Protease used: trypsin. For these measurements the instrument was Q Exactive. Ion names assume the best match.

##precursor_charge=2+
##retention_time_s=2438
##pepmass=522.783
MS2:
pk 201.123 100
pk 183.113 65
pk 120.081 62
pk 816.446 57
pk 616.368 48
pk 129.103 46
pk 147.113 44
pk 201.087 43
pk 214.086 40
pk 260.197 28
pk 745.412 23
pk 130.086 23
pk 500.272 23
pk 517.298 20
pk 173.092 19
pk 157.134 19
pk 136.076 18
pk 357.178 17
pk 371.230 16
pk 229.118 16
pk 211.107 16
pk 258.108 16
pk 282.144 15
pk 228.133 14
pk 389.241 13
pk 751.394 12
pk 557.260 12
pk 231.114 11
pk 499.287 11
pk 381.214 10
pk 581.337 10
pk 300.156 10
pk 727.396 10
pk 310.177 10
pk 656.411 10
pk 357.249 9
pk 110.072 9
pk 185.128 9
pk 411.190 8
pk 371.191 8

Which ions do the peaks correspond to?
{"y1-18": 129.10, "y1-17": 130.09, "y1": 147.11, "internal-AE-28": 173.09, "internal-AE": 201.09, "a2": 201.12, "b2-18": 211.11, "internal-VQ": 228.13, "b2": 229.12, "internal-QE": 258.11, "y2": 260.20, "b3-18": 282.14, "b3": 300.16, "internal-EVQ": 357.18, "internal-QEL": 371.19, "y3-18": 371.23, "y3": 389.24, "b4-18": 411.19, "y4-18": 499.29, "y4-17": 500.27, "y4": 517.30, "y5": 616.37, "y6-18": 727.40, "y6": 745.41, "y7": 816.45}

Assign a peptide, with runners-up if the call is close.
EVAEVQELK
Confidence in the match: firm

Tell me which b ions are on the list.
b2 and b3.

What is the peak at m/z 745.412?
The peak at m/z 745.412 comes from y6, that is, the last 6 residues (EVQELK), charge 1+.